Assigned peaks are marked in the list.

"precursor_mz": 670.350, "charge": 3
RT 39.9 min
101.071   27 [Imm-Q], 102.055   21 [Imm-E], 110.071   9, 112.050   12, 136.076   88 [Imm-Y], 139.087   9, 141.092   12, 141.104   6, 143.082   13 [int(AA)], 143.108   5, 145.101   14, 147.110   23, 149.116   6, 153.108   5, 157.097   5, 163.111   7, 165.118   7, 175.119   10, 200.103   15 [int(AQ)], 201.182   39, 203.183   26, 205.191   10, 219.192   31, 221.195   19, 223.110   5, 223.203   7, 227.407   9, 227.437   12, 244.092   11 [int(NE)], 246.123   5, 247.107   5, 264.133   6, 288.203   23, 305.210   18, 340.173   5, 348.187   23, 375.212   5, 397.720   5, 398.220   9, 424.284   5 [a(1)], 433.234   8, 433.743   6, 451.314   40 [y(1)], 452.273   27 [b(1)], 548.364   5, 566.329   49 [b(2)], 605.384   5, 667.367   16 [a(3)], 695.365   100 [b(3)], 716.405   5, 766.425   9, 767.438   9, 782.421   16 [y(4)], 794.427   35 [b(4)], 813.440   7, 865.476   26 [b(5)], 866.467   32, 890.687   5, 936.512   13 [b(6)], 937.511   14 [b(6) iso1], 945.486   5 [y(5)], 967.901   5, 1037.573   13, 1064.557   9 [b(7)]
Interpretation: (itraq8)-FNEVAAQYSEDK(itraq8)
How sure: 0.99
Share of listed intensity explained: 51%
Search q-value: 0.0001
Protein: Peptidyl-prolyl cis-trans isomerase (PIN4, A0A452ELE2)
Order taken from the database: S9-D11

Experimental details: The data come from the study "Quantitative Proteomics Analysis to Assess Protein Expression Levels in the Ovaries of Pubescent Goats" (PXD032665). Derived from Capra hircus. Experimental condition: strain: Anhui white goat; material: ovary; itraq mix: prepubertal and pubertal ovaries. Proteolytic enzyme: trypsin. Instrument used: Q Exactive HF.